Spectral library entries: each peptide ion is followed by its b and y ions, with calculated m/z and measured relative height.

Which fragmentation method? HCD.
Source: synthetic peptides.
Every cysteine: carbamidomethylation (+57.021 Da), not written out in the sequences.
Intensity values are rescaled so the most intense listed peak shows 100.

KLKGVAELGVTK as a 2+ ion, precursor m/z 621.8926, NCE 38
pic 147.113 intensité 80 <y1>
pic 242.186 intensité 36 <b2>
pic 248.160 intensité 100 <y2>
pic 299.208 intensité 8 <b6^2>
pic 347.229 intensité 16 <y3>
pic 370.281 intensité 12 <b3>
pic 404.250 intensité 40 <y4>
pic 501.303 intensité 20 <y10^2>
pic 517.334 intensité 36 <y5>
pic 526.371 intensité 8 <b5>
pic 597.408 intensité 12 <b6>
pic 646.377 intensité 12 <y6>
pic 717.414 intensité 36 <y7>
pic 726.451 intensité 32 <b7>
pic 816.483 intensité 16 <y8>
pic 839.535 intensité 12 <b8>
pic 873.504 intensité 88 <y9>
pic 896.556 intensité 40 <b9>
pic 995.625 intensité 12 <b10>
pic 1001.599 intensité 44 <y10>
pic 1114.683 intensité 20 <y11>

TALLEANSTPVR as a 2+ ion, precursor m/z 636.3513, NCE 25
pic 173.092 intensité 37 <b2>
pic 175.119 intensité 5 <y1>
pic 286.176 intensité 76 <b3>
pic 371.240 intensité 28 <y3>
pic 399.260 intensité 19 <b4>
pic 437.225 intensité 2 <y8^2>
pic 472.288 intensité 15 <y4>
pic 493.767 intensité 9 <y9^2>
pic 528.303 intensité 12 <b5>
pic 550.309 intensité 29 <y10^2>
pic 559.320 intensité 17 <y5>
pic 585.828 intensité 2 <y11^2>
pic 599.340 intensité 6 <b6>
pic 673.363 intensité 38 <y6>
pic 713.383 intensité 3 <b7>
pic 744.400 intensité 68 <y7>
pic 800.415 intensité 4 <b8>
pic 873.442 intensité 100 <y8>
pic 901.463 intensité 3 <b9>
pic 986.527 intensité 59 <y9>
pic 1099.611 intensité 17 <y10>

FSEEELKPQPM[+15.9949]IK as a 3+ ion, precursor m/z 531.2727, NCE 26
pic 147.113 intensité 2 <y1>
pic 235.108 intensité 22 <b2>
pic 260.197 intensité 1 <y2>
pic 364.150 intensité 2 <b3>
pic 365.202 intensité 8 <y6^2>
pic 429.249 intensité 6 <y7^2>
pic 485.791 intensité 7 <y8^2>
pic 493.193 intensité 2 <b4>
pic 504.285 intensité 10 <y4>
pic 550.313 intensité 10 <y9^2>
pic 614.834 intensité 31 <y10^2>
pic 622.235 intensité 2 <b5>
pic 679.355 intensité 76 <y11^2>
pic 722.871 intensité 100 <y12^2>
pic 729.396 intensité 27 <y6>
pic 735.320 intensité 1 <b6>
pic 857.491 intensité 4 <y7>
pic 970.575 intensité 2 <y8>

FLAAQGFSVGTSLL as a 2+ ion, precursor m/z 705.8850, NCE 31
pic 132.102 intensité 38 <y1>
pic 245.186 intensité 88 <y2>
pic 261.160 intensité 100 <b2>
pic 332.197 intensité 63 <b3>
pic 403.234 intensité 22 <b4>
pic 490.287 intensité 15 <y5>
pic 531.293 intensité 45 <b5>
pic 588.314 intensité 20 <b6>
pic 589.356 intensité 13 <y6>
pic 676.388 intensité 16 <y7>
pic 735.382 intensité 29 <b7>
pic 822.414 intensité 35 <b8>
pic 921.483 intensité 35 <b9>
pic 978.504 intensité 16 <b10>
pic 1079.573 intensité 7 <y11>
pic 1166.584 intensité 9 <b12>

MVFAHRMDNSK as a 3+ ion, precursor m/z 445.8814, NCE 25
pic 147.113 intensité 2 <y1>
pic 231.116 intensité 9 <b2>
pic 234.145 intensité 2 <y2>
pic 348.188 intensité 3 <y3>
pic 444.211 intensité 7 <y7^2>
pic 479.730 intensité 12 <y8^2>
pic 553.264 intensité 100 <y9^2>
pic 602.798 intensité 36 <y10^2>

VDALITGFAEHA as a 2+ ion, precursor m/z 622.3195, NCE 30
pic 215.103 intensité 48 <b2>
pic 227.114 intensité 39 <y2>
pic 286.140 intensité 100 <b3>
pic 356.156 intensité 11 <y3>
pic 399.224 intensité 37 <b4>
pic 427.194 intensité 13 <y4>
pic 512.308 intensité 4 <b5>
pic 574.262 intensité 7 <y5>
pic 613.356 intensité 2 <b6>
pic 631.283 intensité 36 <y6>
pic 732.331 intensité 82 <y7>
pic 845.415 intensité 57 <y8>
pic 958.499 intensité 12 <y9>
pic 1029.536 intensité 14 <y10>
pic 1144.563 intensité 7 <y11>

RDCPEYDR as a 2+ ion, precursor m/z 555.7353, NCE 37
pic 175.119 intensité 100 <y1>
pic 272.135 intensité 22 <b2>
pic 432.166 intensité 16 <b3>
pic 453.209 intensité 19 <y3>
pic 658.261 intensité 35 <b5>
pic 679.305 intensité 19 <y5>
pic 821.325 intensité 10 <b6>
pic 839.335 intensité 19 <y6>
pic 936.352 intensité 46 <b7>
pic 954.362 intensité 21 <y7>

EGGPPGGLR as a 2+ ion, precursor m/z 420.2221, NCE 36
pic 175.119 intensité 15 <y1>
pic 187.071 intensité 1 <b2>
pic 250.153 intensité 13 <y5^2>
pic 288.203 intensité 1 <y2>
pic 298.679 intensité 12 <y6^2>
pic 345.224 intensité 4 <y3>
pic 402.246 intensité 28 <y4>
pic 499.299 intensité 100 <y5>
pic 596.352 intensité 7 <y6>
pic 653.373 intensité 5 <y7>
pic 710.394 intensité 5 <y8>

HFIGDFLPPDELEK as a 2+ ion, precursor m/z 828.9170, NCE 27
pic 147.113 intensité 5 <y1>
pic 276.155 intensité 5 <y2>
pic 285.135 intensité 59 <b2>
pic 389.239 intensité 4 <y3>
pic 398.219 intensité 18 <b3>
pic 455.240 intensité 3 <b4>
pic 518.282 intensité 9 <y4>
pic 570.267 intensité 13 <b5>
pic 717.336 intensité 14 <b6>
pic 730.362 intensité 5 <y6>
pic 760.388 intensité 2 <y13^2>
pic 827.415 intensité 100 <y7>
pic 830.420 intensité 67 <b7>
pic 927.472 intensité 4 <b8>
pic 940.499 intensité 11 <y8>
pic 1087.567 intensité 12 <y9>
pic 1139.552 intensité 5 <b10>
pic 1202.594 intensité 5 <y10>
pic 1259.615 intensité 26 <y11>
pic 1268.595 intensité 5 <b11>
pic 1372.699 intensité 35 <y12>
pic 1381.679 intensité 2 <b12>
pic 1510.721 intensité 3 <b13>
pic 1519.768 intensité 6 <y13>

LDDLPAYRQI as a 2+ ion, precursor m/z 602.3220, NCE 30
pic 132.102 intensité 3 <y1>
pic 229.118 intensité 14 <b2>
pic 260.160 intensité 3 <y2>
pic 344.145 intensité 77 <b3>
pic 374.211 intensité 18 <y6^2>
pic 416.262 intensité 3 <y3>
pic 457.229 intensité 3 <b4>
pic 488.267 intensité 2 <y8^2>
pic 579.325 intensité 5 <y4>
pic 650.362 intensité 7 <y5>
pic 747.415 intensité 100 <y6>
pic 860.499 intensité 6 <y7>
pic 975.526 intensité 8 <y8>
pic 1090.553 intensité 4 <y9>

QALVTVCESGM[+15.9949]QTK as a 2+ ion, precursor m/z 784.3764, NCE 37
pic 147.113 intensité 8 <y1>
pic 200.103 intensité 68 <b2>
pic 248.160 intensité 11 <y2>
pic 313.187 intensité 100 <b3>
pic 376.219 intensité 12 <y3>
pic 412.255 intensité 2 <b4>
pic 478.694 intensité 2 <y8^2>
pic 523.254 intensité 6 <y4>
pic 580.276 intensité 11 <y5>
pic 667.308 intensité 21 <y6>
pic 796.351 intensité 11 <y7>
pic 956.381 intensité 27 <y8>
pic 1055.450 intensité 12 <y9>
pic 1156.497 intensité 20 <y10>
pic 1255.566 intensité 5 <y11>
pic 1368.650 intensité 1 <y12>